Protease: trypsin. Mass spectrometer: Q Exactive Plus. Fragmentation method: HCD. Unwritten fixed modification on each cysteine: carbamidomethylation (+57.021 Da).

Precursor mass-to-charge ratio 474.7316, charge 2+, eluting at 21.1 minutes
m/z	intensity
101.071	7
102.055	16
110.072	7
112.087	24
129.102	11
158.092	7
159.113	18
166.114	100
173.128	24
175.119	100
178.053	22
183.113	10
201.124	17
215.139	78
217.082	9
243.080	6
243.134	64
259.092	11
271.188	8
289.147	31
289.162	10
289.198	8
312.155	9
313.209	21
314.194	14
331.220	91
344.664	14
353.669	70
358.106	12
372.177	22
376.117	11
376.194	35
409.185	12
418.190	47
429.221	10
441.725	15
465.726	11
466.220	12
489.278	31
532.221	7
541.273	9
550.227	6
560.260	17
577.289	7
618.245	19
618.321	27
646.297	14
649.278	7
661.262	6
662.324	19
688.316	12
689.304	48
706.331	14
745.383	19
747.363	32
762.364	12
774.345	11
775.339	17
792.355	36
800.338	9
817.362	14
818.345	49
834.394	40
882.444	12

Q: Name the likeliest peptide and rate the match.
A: IEEMDRR (high)

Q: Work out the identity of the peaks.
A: 102.055 (immonium E), 112.087 (immonium R-NH3), 158.092 (y1-NH3), 175.119 (y1), 215.139 (a2), 243.134 (b2), 259.092 (int EE), 289.147 (y4^2), 313.209 (y2-H2O), 314.194 (y2-NH3), 331.220 (y2), 344.664 (y5-H2O^2), 353.669 (y5^2), 358.106 (int EMD-H2O), 372.177 (b3), 376.117 (int EMD), 409.185 (y6-H2O^2), 418.190 (y6^2), 429.221 (y3-NH3), 465.726 (p-H2O^2), 466.220 (p-NH3^2), 532.221 (int EMDR), 560.260 (y4-NH3), 577.289 (y4), 618.245 (b5), 688.316 (y5-H2O), 689.304 (y5-NH3), 706.331 (y5), 774.345 (b6), 817.362 (y6-H2O), 818.345 (y6-NH3)

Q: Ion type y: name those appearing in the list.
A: y1, y2, y4, y5 and y6.

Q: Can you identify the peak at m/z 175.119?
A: Ion y1 is the peak at m/z 175.119: the last residue (R), charge 1+.